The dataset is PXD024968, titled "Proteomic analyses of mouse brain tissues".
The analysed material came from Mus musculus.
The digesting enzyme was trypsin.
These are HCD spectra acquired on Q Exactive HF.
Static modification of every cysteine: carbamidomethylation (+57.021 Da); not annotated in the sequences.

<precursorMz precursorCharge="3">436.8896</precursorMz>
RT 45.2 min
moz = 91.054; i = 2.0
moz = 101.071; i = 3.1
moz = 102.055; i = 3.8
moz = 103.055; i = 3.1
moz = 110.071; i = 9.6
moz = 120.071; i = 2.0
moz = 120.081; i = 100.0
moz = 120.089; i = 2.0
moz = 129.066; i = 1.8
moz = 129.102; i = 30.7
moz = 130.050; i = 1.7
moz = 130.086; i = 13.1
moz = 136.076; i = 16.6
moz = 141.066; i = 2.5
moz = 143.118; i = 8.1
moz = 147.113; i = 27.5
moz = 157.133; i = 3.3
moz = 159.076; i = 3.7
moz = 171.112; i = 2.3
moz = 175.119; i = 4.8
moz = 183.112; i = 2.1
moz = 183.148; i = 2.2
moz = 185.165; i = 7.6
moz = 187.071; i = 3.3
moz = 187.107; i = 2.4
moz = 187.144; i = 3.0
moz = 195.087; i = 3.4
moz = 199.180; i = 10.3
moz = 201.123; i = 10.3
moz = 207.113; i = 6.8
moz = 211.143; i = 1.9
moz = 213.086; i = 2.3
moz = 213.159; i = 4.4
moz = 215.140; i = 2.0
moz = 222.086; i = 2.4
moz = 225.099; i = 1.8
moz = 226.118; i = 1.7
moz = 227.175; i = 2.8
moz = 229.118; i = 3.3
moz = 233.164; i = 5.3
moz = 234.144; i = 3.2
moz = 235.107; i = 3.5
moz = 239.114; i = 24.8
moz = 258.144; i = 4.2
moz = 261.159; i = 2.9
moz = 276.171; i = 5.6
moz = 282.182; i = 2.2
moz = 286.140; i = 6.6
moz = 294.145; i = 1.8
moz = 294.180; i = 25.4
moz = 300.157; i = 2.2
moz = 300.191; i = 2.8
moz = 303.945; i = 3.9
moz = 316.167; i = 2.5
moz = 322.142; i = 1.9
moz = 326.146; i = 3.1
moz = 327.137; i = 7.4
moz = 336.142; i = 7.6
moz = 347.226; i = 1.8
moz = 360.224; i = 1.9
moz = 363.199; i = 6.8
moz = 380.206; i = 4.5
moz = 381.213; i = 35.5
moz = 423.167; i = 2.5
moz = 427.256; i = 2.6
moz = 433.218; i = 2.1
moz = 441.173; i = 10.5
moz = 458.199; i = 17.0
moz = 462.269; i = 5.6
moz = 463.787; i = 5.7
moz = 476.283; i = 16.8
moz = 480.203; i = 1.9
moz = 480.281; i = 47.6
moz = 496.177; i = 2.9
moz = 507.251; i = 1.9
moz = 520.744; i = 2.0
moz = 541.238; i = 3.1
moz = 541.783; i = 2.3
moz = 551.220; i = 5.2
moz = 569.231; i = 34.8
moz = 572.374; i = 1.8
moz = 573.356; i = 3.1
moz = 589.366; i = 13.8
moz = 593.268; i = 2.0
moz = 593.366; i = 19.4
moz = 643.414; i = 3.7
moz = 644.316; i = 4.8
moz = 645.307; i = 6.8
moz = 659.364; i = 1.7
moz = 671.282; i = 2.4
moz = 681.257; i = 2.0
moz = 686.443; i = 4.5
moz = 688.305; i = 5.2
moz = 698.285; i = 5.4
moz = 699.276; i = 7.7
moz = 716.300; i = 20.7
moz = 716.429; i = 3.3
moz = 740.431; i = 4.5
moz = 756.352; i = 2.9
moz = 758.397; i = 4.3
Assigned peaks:
mz,ion
101.07,immonium Q
110.07,immonium H
120.08,immonium F
129.10,y1-H2O
130.09,y1-NH3
147.11,y1
185.17,internal LV-CO
187.11,internal VS
207.11,internal SF-CO
213.16,internal LV
225.10,internal HS
233.16,internal FL-CO
235.11,internal SF
239.11,b2
261.16,internal FL
276.17,y2-H2O
282.18,internal LVS-H2O
294.18,y2
300.19,internal LVS
326.15,b3
363.20,y3-H2O
381.21,y3
423.17,b4-H2O
441.17,b4
462.27,y4-H2O
480.28,y4
541.24,a5
551.22,b5-H2O
569.23,b5
593.37,y5
688.31,a6
698.29,b6-H2O
699.28,b6-NH3
716.30,b6
740.43,y6
Interpretation: THSDQFLVSFK [0.99]
Mods: none
Molecular formula: C60H89N15O18
Precursor error: -3.1 ppm
Matched intensity: 65%
Backbone bonds with an ion: 9 of 10
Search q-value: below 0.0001
Protein: ATP synthase F(1) complex subunit gamma, mitochondrial (Atp5f1c, Q91VR2)
Residues the ladder does not order: T1-H2